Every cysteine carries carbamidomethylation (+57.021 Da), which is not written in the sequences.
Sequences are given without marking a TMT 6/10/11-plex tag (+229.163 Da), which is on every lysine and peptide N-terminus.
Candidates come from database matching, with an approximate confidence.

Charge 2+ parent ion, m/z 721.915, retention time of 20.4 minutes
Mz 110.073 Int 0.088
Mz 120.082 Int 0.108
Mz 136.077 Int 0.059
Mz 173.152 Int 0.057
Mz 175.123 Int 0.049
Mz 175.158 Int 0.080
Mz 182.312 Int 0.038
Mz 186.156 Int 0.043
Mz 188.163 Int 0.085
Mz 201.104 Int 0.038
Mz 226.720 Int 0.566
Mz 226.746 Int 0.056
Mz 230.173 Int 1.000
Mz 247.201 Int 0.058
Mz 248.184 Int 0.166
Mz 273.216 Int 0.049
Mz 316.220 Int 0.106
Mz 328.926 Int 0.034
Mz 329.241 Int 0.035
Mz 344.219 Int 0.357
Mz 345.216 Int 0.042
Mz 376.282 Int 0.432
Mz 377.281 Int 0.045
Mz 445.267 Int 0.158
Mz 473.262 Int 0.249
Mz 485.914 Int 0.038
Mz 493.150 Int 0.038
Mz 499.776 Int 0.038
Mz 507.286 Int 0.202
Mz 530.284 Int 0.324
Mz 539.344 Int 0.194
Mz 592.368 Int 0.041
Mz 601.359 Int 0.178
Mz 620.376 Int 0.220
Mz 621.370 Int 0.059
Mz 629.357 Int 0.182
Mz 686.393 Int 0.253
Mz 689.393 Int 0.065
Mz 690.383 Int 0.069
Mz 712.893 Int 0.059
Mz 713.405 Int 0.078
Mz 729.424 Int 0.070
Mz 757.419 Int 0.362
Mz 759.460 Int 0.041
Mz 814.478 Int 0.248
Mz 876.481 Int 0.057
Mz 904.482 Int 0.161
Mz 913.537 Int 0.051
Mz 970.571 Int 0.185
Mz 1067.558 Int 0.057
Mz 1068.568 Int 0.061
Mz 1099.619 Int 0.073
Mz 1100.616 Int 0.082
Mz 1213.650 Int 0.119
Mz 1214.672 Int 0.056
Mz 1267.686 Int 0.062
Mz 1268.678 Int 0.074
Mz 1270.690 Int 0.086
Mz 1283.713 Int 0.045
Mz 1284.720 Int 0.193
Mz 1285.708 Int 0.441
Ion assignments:
376.282: y1
539.344: y2
814.478: y5
913.537: y6
970.571: y7
1099.619: y8
344.219: b1
473.262: b2
530.284: b3
629.357: b4
686.393: b5
757.419: b6
904.482: b7
1067.558: b8
316.220: a1
445.267: a2
601.359: a4
729.424: a6
876.481: a7
713.405: prec-NH3^2
120.082: imm. F
136.077: imm. Y
230.173: cleaved tag
345.216: b1 13C
377.281: y1 13C
1068.568: b8 13C
1100.616: y8 13C
Proposed sequence: NEGVGAFYK
How sure: confident, 99%
Mods: only the fixed ones; Monoisotopic mass: 1441.7971 Da; Intensity explained: 60%; Observed mass: 1441.815 Da; Residues the ladder does not order: none

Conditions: The specimen is from Arabidopsis thaliana. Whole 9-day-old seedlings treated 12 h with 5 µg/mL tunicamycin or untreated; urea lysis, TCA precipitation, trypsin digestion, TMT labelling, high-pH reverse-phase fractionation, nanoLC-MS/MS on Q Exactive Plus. Sample details: material: whole seedlings. Peptides were generated by digestion with trypsin. The experiment used HCD for fragmentation.